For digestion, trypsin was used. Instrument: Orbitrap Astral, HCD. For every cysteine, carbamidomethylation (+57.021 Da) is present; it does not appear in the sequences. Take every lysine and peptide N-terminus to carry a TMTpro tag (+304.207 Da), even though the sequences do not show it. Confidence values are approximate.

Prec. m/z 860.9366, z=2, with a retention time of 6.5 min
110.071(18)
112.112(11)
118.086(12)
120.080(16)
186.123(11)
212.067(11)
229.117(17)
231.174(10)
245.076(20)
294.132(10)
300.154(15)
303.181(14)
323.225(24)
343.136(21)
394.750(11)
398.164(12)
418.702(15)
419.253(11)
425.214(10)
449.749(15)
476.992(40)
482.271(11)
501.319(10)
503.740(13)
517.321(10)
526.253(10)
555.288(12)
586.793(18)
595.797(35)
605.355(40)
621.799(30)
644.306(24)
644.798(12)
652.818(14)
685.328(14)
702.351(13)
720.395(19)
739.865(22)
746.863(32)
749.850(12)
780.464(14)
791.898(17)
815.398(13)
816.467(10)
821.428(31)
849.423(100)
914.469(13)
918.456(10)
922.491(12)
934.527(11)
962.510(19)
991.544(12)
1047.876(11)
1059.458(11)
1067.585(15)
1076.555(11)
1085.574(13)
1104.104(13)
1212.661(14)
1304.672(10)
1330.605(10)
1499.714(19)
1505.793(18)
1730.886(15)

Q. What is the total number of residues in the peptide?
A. The peptide has 13 residues.

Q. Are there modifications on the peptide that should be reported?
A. No, nothing to report.

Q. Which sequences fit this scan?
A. {"NSVDELNNNVEAV": "99%"}

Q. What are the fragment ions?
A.
| m/z | ion |
|---|---|
| 118.09 | y1 |
| 300.15 | y3-H2O |
| 343.14 | internal NNN |
| 419.25 | b1 |
| 605.36 | b3 |
| 720.40 | b4 |
| 821.43 | a5 |
| 849.42 | b5 |
| 962.51 | b6 |
| 1076.56 | b7 |

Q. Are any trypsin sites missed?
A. It has none.

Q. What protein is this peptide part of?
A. Fibrinogen beta chain (FGB, P02675), residues 125 to 137.